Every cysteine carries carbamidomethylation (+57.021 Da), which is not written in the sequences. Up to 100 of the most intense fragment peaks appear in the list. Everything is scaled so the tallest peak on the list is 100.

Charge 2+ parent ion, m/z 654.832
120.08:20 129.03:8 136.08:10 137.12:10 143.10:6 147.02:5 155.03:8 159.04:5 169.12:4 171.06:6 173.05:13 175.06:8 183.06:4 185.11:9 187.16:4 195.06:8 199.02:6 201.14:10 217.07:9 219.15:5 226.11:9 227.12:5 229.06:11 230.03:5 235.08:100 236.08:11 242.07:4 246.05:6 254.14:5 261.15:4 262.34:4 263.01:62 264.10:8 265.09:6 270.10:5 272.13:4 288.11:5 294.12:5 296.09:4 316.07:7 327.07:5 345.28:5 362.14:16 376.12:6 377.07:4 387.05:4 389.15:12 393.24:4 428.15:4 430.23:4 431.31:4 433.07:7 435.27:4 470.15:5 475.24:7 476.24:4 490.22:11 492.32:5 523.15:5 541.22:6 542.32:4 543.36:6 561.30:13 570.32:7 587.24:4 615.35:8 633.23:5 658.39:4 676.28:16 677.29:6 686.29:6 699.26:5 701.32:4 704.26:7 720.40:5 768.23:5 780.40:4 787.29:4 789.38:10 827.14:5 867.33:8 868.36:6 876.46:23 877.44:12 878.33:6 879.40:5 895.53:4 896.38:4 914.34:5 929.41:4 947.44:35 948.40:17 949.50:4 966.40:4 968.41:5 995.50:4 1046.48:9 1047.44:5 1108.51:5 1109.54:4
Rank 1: DFVASIDATYAK[Label:13C(6)15N(2)] - confident
Calculated monoisotopic mass: 1307.6489 Da; From protein: DNA replication licensing factor MCM3 (MCM3, P25205); Species: Homo sapiens
Interpreted peaks:
- 155.03: y1
- 226.11: y2
- 389.15: y3
- 490.22: y4
- 561.30: y5
- 676.28: y6
- 789.38: y7
- 876.46: y8
- 947.44: y9
- 1046.48: y10
- 263.01: b2
- 362.14: b3
- 433.07: b4
- 633.23: b6
- 137.12: y1-H2O
- 929.41: y9-H2O
- 615.35: b6-H2O
- 235.08: a2
- 120.08: immonium F
- 136.08: immonium Y
- 677.29: y6 iso1
- 877.44: y8 iso1
- 948.40: y9 iso1
- 1047.44: y10 iso1

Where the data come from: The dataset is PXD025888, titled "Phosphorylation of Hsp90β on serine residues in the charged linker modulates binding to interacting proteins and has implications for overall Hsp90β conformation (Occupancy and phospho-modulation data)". The sample material stems from Homo sapiens. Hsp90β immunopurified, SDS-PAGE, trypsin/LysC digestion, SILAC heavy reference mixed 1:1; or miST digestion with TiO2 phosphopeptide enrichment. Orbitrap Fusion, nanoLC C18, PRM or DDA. The instrument in this experiment was Orbitrap Fusion. The fragment scans are low resolution (about ±0.5 m/z).